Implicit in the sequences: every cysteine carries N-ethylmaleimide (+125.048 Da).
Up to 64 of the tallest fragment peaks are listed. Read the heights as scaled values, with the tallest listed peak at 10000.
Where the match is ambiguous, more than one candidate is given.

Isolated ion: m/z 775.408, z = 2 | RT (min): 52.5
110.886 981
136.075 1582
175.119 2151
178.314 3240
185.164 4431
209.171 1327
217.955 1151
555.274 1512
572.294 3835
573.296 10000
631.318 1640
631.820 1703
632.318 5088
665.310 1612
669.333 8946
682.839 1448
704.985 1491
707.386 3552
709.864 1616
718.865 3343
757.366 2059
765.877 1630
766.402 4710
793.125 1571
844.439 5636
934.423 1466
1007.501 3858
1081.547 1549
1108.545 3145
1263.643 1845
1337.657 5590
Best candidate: IVGATTYHTFNGLR
Confidence in the match: 0.99
Modifications: none | Matched intensity: 52% | Cleavages seen: 7 of 13 | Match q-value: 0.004 | From protein: Succinate dehydrogenase cytochrome b560 subunit (FGENESH: predicted gene_17.78, A0A0K3CP23) | Position in protein: 123-136 | Species: Rhodotorula toruloides | Precursor neutral mass: 1548.801 Da
Annotation: 175.119 = y(1), 707.386 = y(6), 844.439 = y(7), 1007.501 = y(8), 1108.545 = y(9), 1337.657 = y(12), 669.333 = y(12)^2+, 718.865 = y(13)^2+, 709.864 = y(13)-18^2+, 185.164 = a(2), 766.402 = precursor-18^2+, 136.075 = imm(Y)

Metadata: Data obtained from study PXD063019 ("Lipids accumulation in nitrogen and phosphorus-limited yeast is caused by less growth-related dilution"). The study covers Yarrowia lipolytica and Rhodotorula toruloides. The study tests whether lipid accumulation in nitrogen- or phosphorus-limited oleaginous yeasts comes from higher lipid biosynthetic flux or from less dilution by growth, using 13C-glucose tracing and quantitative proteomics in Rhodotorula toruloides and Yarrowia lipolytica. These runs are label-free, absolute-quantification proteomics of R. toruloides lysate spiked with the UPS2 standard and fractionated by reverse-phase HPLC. Sample conditions: strain: IFO0880; material: cells; method: label-free data-dependent acquisition, Orbitrap Fusion Lumos. The peptides come from proteins digested with trypsin. Acquired with HCD fragmentation.